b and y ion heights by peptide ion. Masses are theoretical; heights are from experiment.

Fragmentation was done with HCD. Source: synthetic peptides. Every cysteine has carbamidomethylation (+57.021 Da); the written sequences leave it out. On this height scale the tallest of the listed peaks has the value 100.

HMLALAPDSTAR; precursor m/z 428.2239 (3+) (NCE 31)
175.119 16 y1
246.156 6 y2
269.107 29 b2
323.661 81 y6 2+
347.204 8 y3
359.180 2 y7 2+
382.191 20 b3
434.236 81 y4
453.228 79 b4
549.263 98 y5
566.312 59 b5
637.349 17 b6
646.315 100 y6
717.353 6 y7

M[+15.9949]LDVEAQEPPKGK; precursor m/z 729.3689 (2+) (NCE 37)
147.113 5 y1
204.134 10 y2
261.127 32 b2
332.229 5 y3
376.154 31 b3
429.282 15 y4
475.222 6 b4
526.335 100 y5
604.265 4 b5
655.377 4 y6
783.436 3 y7
854.473 12 y8
983.516 12 y9
1082.584 8 y10
1197.611 10 y11
1310.695 3 y12

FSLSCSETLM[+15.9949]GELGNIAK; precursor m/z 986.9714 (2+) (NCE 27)
147.113 17 y1
218.150 43 y2
235.108 21 b2
331.234 12 y3
348.192 5 b3
435.224 21 b4
445.277 11 y4
502.298 57 y5
595.254 5 b5
615.382 50 y6
682.286 4 b6
744.425 7 y7
769.863 13 y14 2+
801.446 100 y8
811.329 13 b7
813.379 24 y15 2+
869.921 26 y16 2+
912.377 11 b8
913.437 6 y17 2+
948.482 99 y9
1025.461 12 b9
1061.566 52 y10
1162.614 87 y11
1172.496 12 b10
1291.656 33 y12
1358.560 12 b12
1378.688 82 y13
1471.644 4 b13
1538.719 33 y14
1625.751 33 y15
1738.835 4 y16
1755.793 5 b16

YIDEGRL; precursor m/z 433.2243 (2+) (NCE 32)
277.155 3 b2
345.224 15 y3
474.267 30 y4
589.294 100 y5
702.378 22 y6